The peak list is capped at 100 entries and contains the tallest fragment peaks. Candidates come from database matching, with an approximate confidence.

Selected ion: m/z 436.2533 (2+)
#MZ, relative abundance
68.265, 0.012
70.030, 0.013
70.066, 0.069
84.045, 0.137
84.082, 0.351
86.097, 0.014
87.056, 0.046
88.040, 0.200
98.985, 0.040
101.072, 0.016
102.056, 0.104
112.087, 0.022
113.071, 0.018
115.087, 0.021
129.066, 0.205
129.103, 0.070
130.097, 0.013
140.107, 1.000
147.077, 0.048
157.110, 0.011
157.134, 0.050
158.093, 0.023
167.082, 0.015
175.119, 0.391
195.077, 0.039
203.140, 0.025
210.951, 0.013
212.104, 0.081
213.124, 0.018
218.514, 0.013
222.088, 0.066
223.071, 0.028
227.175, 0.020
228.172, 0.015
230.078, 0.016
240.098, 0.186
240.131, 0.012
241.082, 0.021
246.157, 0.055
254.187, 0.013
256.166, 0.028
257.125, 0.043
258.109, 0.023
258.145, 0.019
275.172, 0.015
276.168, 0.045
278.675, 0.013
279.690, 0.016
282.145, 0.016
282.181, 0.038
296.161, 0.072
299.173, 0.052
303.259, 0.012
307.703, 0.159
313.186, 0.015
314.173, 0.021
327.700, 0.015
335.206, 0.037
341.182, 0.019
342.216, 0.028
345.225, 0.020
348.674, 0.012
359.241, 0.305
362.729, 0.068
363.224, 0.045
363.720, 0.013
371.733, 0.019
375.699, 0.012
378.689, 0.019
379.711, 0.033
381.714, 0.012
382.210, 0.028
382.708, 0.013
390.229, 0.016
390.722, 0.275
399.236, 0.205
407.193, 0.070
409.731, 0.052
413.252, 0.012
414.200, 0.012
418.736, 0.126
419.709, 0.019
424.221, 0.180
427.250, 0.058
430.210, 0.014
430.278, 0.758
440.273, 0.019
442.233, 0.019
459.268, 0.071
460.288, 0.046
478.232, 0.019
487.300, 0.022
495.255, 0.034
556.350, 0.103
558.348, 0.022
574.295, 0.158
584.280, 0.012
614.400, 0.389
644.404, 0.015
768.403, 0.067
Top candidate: AQELAK[Propionyl]R
Estimated probability: 80%
Assignments: y3 (430.278) | y1 (175.119) | y2 (359.241) | b4-18 (424.221) | imm(E-18) (84.045) | imm(E) (102.056) | internal-ELA-18 (296.161) | precursor-18^2+ (427.250) | b5-18 (495.255) | y2-17 (342.216) | y1-17 (158.093) | imm(R-17) (112.087) | internal-ELA (314.173) | b4 (442.233) | imm(Q) (101.072) | y5-18^2+ (327.700) | imm(L/I) (86.097) | y3-17 (413.252) | y1-18 (157.110)

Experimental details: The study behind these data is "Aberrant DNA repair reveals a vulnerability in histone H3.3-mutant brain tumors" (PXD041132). The sample originates from Homo sapiens. Sample details: strain: U2OS; material: cells (histone gel bands from total extract). Peptides were produced with trypsin as the protease. How were the spectra acquired? On Q Exactive HF, using HCD.